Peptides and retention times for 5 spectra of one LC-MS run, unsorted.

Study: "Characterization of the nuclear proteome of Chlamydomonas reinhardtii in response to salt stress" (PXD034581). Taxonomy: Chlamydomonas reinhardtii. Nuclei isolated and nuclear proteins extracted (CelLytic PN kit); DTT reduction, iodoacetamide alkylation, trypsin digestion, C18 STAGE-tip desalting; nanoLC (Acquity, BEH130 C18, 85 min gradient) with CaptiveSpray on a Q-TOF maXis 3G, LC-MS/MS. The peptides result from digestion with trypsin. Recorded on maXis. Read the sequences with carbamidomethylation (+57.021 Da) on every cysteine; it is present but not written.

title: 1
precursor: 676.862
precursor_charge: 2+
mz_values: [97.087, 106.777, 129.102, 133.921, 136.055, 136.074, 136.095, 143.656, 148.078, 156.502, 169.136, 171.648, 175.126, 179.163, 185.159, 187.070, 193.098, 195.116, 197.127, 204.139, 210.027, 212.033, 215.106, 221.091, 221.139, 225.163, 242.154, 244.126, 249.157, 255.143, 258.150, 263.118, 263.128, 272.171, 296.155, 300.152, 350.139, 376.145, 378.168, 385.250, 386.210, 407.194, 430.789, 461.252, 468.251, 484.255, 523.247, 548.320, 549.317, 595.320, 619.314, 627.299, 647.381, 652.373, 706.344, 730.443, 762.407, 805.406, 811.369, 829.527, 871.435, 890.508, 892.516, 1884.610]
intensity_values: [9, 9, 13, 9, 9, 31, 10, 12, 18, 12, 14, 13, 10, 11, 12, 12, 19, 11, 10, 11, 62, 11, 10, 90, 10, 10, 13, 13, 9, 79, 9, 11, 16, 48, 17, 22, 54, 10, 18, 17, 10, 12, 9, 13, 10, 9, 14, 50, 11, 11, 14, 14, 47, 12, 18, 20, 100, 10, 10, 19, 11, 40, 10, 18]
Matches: {"YGELKDVYIPR": "99%"}
Interpreted peaks:
- immonium Y, 136.074
- internal GE, 187.070
- a(2), 193.098
- b(2), 221.091
- internal KD, 244.126
- y(2)-NH3, 255.143
- y(2), 272.171
- b(5)^2+, 296.155
- internal GEL, 300.152
- b(3), 350.139
- y(3), 385.250
- y(4), 548.320
- y(5), 647.381
- b(6), 706.344
- y(6), 762.407
- b(7), 805.406
- y(7), 890.508
Elution time: 50.9 minutes

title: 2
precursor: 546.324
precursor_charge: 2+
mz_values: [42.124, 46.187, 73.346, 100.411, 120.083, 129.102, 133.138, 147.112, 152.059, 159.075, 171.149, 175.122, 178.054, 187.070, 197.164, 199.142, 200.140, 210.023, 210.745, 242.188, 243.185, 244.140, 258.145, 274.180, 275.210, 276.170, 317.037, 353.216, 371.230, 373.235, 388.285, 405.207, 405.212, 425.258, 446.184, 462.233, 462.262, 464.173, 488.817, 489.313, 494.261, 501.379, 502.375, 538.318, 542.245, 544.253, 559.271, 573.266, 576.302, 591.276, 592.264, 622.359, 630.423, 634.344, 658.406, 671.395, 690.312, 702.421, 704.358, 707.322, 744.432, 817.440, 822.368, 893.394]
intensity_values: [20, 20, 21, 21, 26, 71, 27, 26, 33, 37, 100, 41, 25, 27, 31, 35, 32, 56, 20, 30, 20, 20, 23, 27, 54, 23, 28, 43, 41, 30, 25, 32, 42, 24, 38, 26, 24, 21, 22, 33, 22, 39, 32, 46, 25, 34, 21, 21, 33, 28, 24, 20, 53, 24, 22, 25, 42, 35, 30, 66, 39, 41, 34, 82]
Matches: {"DAFKELLKK": "99%"}
Interpreted peaks:
- immonium F, 120.083
- y(1)-H2O, 129.102
- y(1), 147.112
- a(2), 159.075
- b(2), 187.070
- y(2), 275.210
- internal KEL-H2O, 353.216
- internal KEL, 371.230
- y(3), 388.285
- internal FKE, 405.212
- b(4), 462.233
- y(8)^2+, 488.817
- y(4), 501.379
- b(5)-H2O, 573.266
- b(5), 591.276
- y(5), 630.423
- b(6), 704.358
- b(7), 817.440
Elution time: 46.3 minutes

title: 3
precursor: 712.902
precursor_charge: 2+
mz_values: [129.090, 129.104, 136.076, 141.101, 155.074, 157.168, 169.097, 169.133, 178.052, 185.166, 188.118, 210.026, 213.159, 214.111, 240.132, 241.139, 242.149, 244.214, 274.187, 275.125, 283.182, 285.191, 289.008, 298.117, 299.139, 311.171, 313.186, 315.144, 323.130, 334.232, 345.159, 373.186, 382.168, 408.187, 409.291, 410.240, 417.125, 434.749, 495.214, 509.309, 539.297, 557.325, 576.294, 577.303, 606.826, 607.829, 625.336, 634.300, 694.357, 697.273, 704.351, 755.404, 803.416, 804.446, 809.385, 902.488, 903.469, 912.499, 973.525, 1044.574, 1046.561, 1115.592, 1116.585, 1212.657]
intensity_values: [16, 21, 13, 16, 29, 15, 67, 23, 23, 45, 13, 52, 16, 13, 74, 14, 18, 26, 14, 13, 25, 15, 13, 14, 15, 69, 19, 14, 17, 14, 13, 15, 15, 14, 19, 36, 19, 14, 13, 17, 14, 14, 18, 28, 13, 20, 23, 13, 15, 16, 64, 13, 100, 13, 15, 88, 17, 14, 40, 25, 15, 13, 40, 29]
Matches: {"LVPAAAVVQWQSR": "99%"}
Interpreted peaks:
- a(2), 185.166
- b(2), 213.159
- internal AAV, 242.149
- internal PAAA, 311.171
- internal AAAV, 313.186
- y(3)-NH3, 373.186
- internal PAAAV, 410.240
- internal PAAAVV, 509.309
- y(4), 576.294
- y(11)^2+, 606.826
- y(5), 704.351
- y(6), 803.416
- y(7), 902.488
- y(8), 973.525
- y(9), 1044.574
- y(10), 1115.592
- y(11), 1212.657
Elution time: 57.7 minutes

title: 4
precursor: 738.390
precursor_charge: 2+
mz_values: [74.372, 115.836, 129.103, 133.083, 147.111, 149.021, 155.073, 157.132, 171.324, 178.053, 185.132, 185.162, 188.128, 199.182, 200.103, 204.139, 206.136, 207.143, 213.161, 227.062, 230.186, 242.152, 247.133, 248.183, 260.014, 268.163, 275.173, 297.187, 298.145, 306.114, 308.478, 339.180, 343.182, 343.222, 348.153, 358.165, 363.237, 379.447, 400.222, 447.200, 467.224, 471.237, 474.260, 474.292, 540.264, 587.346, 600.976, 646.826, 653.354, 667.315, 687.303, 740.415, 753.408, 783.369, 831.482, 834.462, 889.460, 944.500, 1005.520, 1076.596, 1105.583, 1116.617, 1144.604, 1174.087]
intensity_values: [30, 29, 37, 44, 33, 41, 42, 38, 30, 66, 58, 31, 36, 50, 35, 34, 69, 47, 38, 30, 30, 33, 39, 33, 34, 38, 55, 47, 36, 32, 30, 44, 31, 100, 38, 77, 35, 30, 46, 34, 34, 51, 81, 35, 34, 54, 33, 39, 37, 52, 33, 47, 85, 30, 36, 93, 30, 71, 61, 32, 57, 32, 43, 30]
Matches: {"LAM(ox)SLDELIAQAGK": "99%"}
Interpreted peaks:
- y(1), 147.111
- a(2), 157.132
- b(2), 185.132
- b(3)-CH4SO, 268.163
- y(3), 275.173
- y(5), 474.260
- y(6), 587.346
- y(9), 944.500
- y(11), 1144.604
Elution time: 63.7 minutes

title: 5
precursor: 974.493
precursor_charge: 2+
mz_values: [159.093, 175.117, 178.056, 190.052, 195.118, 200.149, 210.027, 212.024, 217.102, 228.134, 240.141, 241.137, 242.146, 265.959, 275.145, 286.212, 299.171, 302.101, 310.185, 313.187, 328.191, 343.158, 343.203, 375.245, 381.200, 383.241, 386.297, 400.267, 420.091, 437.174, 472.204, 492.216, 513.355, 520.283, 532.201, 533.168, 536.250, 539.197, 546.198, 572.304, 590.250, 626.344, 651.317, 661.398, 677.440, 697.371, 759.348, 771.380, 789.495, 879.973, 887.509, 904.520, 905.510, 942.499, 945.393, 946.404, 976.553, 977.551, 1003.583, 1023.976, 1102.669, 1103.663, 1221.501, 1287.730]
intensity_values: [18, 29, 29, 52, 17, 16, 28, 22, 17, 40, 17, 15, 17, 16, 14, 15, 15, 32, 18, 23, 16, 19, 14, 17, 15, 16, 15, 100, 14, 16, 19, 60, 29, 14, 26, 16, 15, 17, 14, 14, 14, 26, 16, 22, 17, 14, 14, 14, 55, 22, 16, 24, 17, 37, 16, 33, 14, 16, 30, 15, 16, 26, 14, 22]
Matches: {"(ac)-M(ox)INDEGQVVDLYIPRK": "99%"}
Interpreted peaks:
- b(1), 190.052
- a(2), 275.145
- internal IND, 343.158
- y(3)-NH3, 383.241
- y(3), 400.267
- internal INDE, 472.204
- y(4), 513.355
- b(4), 532.201
- y(6), 789.495
- y(15)^2+, 879.973
- y(7)-NH3, 887.509
- y(7), 904.520
- parent-CH4SO^2+, 942.499
- b(8), 945.393
- y(8), 1003.583
- y(9), 1102.669
- y(11), 1287.730
Elution time: 60.5 minutes